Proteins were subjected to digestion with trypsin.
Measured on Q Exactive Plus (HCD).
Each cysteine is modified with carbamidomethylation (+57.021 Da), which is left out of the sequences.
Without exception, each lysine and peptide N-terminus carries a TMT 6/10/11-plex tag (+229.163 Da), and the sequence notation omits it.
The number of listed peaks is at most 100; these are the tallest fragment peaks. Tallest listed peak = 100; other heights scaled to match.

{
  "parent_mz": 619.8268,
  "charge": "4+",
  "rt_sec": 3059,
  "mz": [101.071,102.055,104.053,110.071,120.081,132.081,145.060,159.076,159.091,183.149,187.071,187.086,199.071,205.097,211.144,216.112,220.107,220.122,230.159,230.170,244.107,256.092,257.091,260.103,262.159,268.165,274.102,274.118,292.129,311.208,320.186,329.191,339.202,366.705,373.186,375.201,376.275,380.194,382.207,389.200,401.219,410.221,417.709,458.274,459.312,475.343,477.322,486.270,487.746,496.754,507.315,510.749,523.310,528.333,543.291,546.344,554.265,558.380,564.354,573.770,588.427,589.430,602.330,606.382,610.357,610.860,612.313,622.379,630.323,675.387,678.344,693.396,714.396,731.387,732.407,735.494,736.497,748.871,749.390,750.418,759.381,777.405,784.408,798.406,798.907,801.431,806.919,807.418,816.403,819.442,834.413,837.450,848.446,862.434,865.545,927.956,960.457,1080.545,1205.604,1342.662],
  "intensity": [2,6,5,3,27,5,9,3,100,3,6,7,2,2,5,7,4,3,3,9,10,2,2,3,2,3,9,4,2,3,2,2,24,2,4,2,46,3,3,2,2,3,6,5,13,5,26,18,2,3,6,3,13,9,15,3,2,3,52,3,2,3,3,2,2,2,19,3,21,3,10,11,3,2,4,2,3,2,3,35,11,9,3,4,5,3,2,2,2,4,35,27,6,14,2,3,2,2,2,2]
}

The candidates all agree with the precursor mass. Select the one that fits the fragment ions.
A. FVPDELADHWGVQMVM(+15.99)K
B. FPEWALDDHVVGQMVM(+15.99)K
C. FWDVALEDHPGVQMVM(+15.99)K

Option C. The number of matched b and y ions is 8 for A, 7 for B and 12 for C.

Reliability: 0.90
Other candidates: FWDVALEDHPGVQM(+15.99)VMK (0.10)
Peak labels (top candidate):
ion	m/z
y1 +K	376.275
y2 +M(+15.99)	523.310
y2++	262.159
y3 +V	622.379
b3 +FWD	678.344
b5 +VA	848.446
b8 +LED	1205.604
b9 +H	1342.662
b11++ +PG	748.871
b12++ +V	798.406
b13++ +Q	862.434
b14++ +M	927.956
y2-CH4SO	459.312
y2-CH4SO++	230.159
y3-CH4SO	558.380
PGVQ internal	382.207
PGVQMV internal	612.313
Q immonium	101.071
E immonium	102.055
M immonium	104.053
H immonium	110.071
F immonium	120.081
W immonium	159.091
whole tag	230.170
b12++ iso1	798.907